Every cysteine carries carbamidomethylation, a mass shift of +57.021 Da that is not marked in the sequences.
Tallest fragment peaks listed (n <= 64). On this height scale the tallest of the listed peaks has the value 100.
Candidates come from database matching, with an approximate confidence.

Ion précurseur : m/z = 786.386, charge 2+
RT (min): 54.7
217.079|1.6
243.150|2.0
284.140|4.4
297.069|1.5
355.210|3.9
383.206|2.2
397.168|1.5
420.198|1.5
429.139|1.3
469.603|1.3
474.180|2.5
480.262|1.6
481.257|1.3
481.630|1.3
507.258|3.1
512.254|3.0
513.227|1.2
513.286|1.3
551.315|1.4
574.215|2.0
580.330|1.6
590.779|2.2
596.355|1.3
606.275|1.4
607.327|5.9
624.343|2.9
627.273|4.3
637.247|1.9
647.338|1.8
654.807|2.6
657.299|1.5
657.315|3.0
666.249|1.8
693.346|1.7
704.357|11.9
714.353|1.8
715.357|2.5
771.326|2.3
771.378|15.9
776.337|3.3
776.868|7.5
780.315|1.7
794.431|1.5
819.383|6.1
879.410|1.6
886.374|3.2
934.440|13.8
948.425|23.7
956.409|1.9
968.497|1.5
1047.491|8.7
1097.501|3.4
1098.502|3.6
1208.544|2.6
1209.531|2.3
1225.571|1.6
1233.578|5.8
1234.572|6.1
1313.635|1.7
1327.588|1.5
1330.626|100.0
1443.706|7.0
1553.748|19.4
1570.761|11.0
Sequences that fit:
- QLPWVEDGSNAEVK (99%)
Mods: none | Calculated mass: 1570.7627 Da | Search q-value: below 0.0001 | Measured neutral mass: 1570.757 Da | Residues the ladder does not order: S9-K14
Peak labels:
217.079|1.6 = n/a
243.150|2.0 = n/a
284.140|4.4 = int. PW
297.069|1.5 = n/a
355.210|3.9 = n/a
383.206|2.2 = int. PWV
397.168|1.5 = n/a
420.198|1.5 = n/a
429.139|1.3 = n/a
469.603|1.3 = n/a
474.180|2.5 = n/a
480.262|1.6 = n/a
481.257|1.3 = n/a
481.630|1.3 = n/a
507.258|3.1 = n/a
512.254|3.0 = n/a
513.227|1.2 = n/a
513.286|1.3 = n/a
551.315|1.4 = n/a
574.215|2.0 = n/a
580.330|1.6 = n/a
590.779|2.2 = n/a
596.355|1.3 = a5
606.275|1.4 = n/a
607.327|5.9 = b5-17
624.343|2.9 = b5
627.273|4.3 = int. PWVED
637.247|1.9 = n/a
647.338|1.8 = y6
654.807|2.6 = n/a
657.299|1.5 = y12-17^2
657.315|3.0 = n/a
666.249|1.8 = n/a
693.346|1.7 = n/a
704.357|11.9 = y7
714.353|1.8 = n/a
715.357|2.5 = n/a
771.326|2.3 = n/a
771.378|15.9 = n/a
776.337|3.3 = n/a
776.868|7.5 = n/a
780.315|1.7 = n/a
794.431|1.5 = n/a
819.383|6.1 = y8
879.410|1.6 = n/a
886.374|3.2 = n/a
934.440|13.8 = n/a
948.425|23.7 = y9
956.409|1.9 = n/a
968.497|1.5 = n/a
1047.491|8.7 = y10
1097.501|3.4 = n/a
1098.502|3.6 = n/a
1208.544|2.6 = n/a
1209.531|2.3 = n/a
1225.571|1.6 = n/a
1233.578|5.8 = y11
1234.572|6.1 = y11 13C
1313.635|1.7 = n/a
1327.588|1.5 = n/a
1330.626|100.0 = y12
1443.706|7.0 = y13
1553.748|19.4 = n/a
1570.761|11.0 = n/a
Probable co-eluting peptide: SEEQYYGYTGAFR (2+, m/z 785.84): b4 474.180, b5 637.247, y6 714.353, y7 771.378, y8 934.440, y9 1097.501

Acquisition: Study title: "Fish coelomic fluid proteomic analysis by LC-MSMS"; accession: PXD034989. Proteolytic enzyme: trypsin. Instrument used: timsTOF Pro.